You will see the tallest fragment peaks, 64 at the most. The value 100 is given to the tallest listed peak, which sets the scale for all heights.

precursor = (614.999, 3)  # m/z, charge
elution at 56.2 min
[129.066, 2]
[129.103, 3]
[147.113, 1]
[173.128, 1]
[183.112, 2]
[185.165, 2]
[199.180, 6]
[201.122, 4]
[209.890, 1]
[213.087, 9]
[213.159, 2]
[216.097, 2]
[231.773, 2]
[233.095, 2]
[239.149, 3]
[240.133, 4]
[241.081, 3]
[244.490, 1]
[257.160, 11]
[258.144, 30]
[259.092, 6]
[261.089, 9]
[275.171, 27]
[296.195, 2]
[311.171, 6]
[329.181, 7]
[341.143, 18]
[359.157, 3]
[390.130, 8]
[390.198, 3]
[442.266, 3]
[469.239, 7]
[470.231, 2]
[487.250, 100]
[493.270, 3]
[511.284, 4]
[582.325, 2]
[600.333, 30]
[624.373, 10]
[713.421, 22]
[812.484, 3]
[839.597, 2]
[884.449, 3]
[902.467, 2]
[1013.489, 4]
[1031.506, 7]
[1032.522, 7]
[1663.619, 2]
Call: LSQLSIMEEVLIPDQK
Confidence in the match: 99%
Competing matches: -
Theoretical neutral mass: 1841.9809 Da
Cleavages seen: 11 of 15
Protein: F-box/LRR-repeat protein 3 (FBXL3, Q9UKT7)
Residues: 387-402
Neutral mass: 1841.975 Da
Residues the ladder does not order: L1-S2, S5-E8
Interpreted peaks: 487.250 is y4, 258.144 is y2-17, 600.333 is y5, 275.171 is y2, 713.421 is y6, 341.143 is internal PDQ, 257.160 is y2-18, 624.373 is b6-18, 213.087 is internal PD, 261.089 is internal ME, 390.130 is internal MEE, 329.181 is b3, 469.239 is y4-18, 1031.506 is b9, 259.092 is internal EE, 311.171 is b3-18, 511.284 is b5-18, 201.122 is b2, 1013.489 is b9-18, 812.484 is y7, 884.449 is b8-18, 241.081 is internal EE-18, 442.266 is b4, 390.198 is y3, 129.103 is y1-18, 582.325 is y5-18, 216.097 is internal SQ, 902.467 is b8, 185.165 is internal VL-28, 213.159 is internal VL, 183.112 is b2-18, 233.095 is internal ME-28, 147.113 is y1, 173.128 is a2

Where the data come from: The biological material was derived from Homo sapiens. Proteins were cut into peptides with trypsin. The method of fragmentation was HCD.